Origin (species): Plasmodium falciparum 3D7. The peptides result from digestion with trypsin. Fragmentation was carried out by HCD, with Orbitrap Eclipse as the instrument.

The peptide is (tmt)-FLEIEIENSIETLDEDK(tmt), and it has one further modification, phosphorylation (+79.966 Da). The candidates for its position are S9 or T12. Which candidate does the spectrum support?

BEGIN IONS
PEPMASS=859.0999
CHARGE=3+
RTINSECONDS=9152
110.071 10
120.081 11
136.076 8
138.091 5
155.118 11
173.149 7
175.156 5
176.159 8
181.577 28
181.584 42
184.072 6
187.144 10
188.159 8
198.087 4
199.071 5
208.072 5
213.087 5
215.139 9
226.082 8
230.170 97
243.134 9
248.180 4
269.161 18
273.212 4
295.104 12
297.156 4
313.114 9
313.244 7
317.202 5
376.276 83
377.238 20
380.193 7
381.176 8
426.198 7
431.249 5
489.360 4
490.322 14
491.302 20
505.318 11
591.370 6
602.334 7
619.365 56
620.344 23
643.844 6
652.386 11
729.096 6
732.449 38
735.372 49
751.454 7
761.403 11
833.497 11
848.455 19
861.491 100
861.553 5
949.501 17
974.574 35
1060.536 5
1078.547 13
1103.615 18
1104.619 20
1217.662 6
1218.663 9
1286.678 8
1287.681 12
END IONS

On the basis of y6 at 949.501 and y7 at 1078.547, the site that fits is S9, not T12. Localized to S9: (tmt)-FLEIEIENS(ph)IETLDEDK(tmt).

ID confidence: firm, 99%
Annotated peaks: 120.08 -> imm(F), 187.14 -> int. TL-CO, 215.14 -> int. TL, 230.17 -> intact tag, 243.13 -> int. LE, 376.28 -> y1, 377.24 -> b1, 490.32 -> b2, 491.30 -> y2, 591.37 -> a3, 602.33 -> y3-H2O, 619.37 -> b3, 620.34 -> y3, 732.45 -> b4, 735.37 -> y4, 833.50 -> a5, 848.46 -> y5, 861.49 -> b5, 949.50 -> y6, 974.57 -> b6, 1060.54 -> y7-H2O, 1078.55 -> y7, 1103.62 -> b7, 1104.62 -> b7 isotope, 1217.66 -> b8, 1286.68 -> b9-H3PO4, 1287.68 -> b9-H3PO4 isotope